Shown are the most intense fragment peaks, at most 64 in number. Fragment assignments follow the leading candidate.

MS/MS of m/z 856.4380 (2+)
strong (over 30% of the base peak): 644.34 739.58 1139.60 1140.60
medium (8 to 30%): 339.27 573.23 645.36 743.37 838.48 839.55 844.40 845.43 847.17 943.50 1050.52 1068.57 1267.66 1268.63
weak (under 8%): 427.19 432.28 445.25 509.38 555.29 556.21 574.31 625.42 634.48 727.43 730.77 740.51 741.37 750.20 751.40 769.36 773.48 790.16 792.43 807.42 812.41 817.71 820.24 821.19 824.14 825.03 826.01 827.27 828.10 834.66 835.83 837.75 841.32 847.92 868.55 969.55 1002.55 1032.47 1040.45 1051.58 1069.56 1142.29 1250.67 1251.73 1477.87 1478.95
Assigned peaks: y3 = 432.28, y5 = 644.34, y6 = 743.37, y7 = 844.40, y8 = 943.50, y10 = 1139.60, y11 = 1267.66, y11++ = 634.48, y13 = 1477.87, y13++ = 739.58, b4 = 445.25, b5 = 573.23, b7 = 769.36, b8 = 868.55, b9 = 969.55, b10 = 1068.57, y11-NH3 = 1250.67, b4-H2O = 427.19, b5-H2O = 555.29, b10-H2O = 1050.52, precursor-H2O++ = 847.17, b5 iso1 = 574.31, y5 iso1 = 645.36, y7 iso1 = 845.43, b10 iso1 = 1069.56, y10 iso1 = 1140.60, y11-NH3 iso1 = 1251.73, y11 iso1 = 1268.63, y13 iso1 = 1478.95
Proposed sequence: SM[Oxidation]PIQPVVTVPDQER - 99%
Modified residues: oxidation on M2 | Calculated monoisotopic mass: 1710.8611 Da | Precursor mass error: +0.2 ppm | Cleavages seen: 8 of 14 | Protein: Lipoma HMGIC fusion partner-like 3 protein (A0A8W8LLZ8) | Position in protein: 231-245 | Order not shown by the fragments: S1-M2, P3-I4, P6-V7, P11-D12, Q13-R15

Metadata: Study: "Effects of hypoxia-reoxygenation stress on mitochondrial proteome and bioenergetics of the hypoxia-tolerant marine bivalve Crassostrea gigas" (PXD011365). The sample derives from Magallana gigas. Sample details: material: gill mitochondria; extract: phosphoprotein-enriched mitochondrial proteins. Proteins were cut into peptides with trypsin. Fragmentation = CID. Fragment tolerance: 0.5 m/z.